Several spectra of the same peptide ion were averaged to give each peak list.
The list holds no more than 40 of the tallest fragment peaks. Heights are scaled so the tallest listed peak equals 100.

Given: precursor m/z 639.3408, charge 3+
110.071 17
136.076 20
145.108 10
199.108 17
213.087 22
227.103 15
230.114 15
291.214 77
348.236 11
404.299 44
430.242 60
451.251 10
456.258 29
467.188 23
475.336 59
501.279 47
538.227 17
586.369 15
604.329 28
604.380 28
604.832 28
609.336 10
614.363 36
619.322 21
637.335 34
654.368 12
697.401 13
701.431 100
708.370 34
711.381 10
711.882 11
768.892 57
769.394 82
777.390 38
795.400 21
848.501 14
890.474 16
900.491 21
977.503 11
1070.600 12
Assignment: [+144.1021]-DLTYASLC[+57.0215]FPEAIK[+144.1021] (0.99)
PTMs: an iTRAQ 4-plex tag on the N-terminus, carbamidomethylation on C8 and an iTRAQ 4-plex tag on K14
Matched intensity: 55%
Backbone bonds with an ion: 9 of 13
Order not fixed by the main ion series: D1-Y4, L7-C8
Interpreted peaks:
136.08 imm. Y
145.11 cleaved tag
199.11 internal PE-CO
227.10 internal PE
291.21 y1
404.30 y2
456.26 b3-H2O
475.34 y3
586.37 y4-H2O
604.38 y4
604.83 y9^2
609.34 a4
619.32 b4-H2O
637.34 b4
701.43 y5
708.37 b5
777.39 b6-H2O
795.40 b6
848.50 y6
890.47 b7-H2O

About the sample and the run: The sample comes from Plasmodium falciparum. Peptides were fragmented with HCD.